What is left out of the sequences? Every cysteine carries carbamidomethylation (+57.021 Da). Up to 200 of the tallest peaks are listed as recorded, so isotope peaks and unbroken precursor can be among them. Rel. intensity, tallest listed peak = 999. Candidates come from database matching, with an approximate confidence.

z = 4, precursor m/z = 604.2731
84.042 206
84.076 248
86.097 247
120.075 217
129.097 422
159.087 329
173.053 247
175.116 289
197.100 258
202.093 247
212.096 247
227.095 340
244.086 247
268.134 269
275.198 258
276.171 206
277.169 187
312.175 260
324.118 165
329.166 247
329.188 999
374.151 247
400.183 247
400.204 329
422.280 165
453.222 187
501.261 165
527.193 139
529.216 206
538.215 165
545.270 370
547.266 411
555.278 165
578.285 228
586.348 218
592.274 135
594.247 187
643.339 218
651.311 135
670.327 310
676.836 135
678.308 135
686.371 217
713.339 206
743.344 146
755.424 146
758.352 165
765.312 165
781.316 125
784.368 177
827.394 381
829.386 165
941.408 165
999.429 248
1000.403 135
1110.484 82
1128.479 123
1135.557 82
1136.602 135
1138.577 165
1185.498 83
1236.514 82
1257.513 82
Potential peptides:
- DQRFPNAEEGDGRSFYTDGPR (prob. 90%)
PTMs: none | Formula: C102H148N32O37 | Calculated mass: 2413.0683 Da | Mass error: -2.1 ppm | Intensity explained: 25% | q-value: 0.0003 | From protein: Trehalose-6-phosphate hydrolase (treA, P39795) | Observed mass: 2413.063 Da
Ion assignments: 175.116 is y1+ | 329.188 is y3+ | 545.270 is y5+ | 578.285 is y10++ | 244.086 is b2+ | 400.183 is b3+ | 547.266 is b4+ | 758.352 is b6+ | 829.386 is b7+ | 999.429 is y18-NH3++ | 941.408 is b8-NH3+

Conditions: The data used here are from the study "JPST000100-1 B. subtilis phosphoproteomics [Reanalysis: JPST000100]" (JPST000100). This sample is of Bacillus subtilis origin. Bacterial protein digestion, phosphopeptide enrichment, LC-MS/MS on a TripleTOF 5600. Protease used: trypsin. The measurements were made on TripleTOF 5600.